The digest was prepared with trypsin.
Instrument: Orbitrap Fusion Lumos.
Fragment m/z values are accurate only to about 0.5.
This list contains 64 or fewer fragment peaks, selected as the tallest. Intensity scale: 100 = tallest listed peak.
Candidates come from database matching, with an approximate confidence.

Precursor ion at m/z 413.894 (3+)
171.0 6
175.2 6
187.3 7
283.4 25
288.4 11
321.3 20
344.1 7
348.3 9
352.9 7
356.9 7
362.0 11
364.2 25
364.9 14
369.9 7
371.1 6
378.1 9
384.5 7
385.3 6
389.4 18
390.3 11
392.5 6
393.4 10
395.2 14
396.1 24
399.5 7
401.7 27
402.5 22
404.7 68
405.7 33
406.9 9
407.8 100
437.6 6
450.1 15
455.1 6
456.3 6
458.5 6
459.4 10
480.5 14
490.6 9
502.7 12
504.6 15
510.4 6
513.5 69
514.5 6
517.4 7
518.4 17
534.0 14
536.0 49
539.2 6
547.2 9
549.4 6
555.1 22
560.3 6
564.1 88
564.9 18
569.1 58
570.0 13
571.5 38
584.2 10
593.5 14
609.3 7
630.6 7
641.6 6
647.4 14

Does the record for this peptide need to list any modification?
No reportable modification.

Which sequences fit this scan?
LTAHAVEETIR, probability 0.98

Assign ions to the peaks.
564.1 y10++
513.5 y9++
389.4 y3
518.4 y4
647.4 y5
593.5 b6
288.4 y2
362.0 b7++
187.3 a2
175.2 y1

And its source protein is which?
Methionine S-methyltransferase (SELMODRAFT_132291, D8T586), residues 807 to 817 (other genes whose proteins hold it: 1).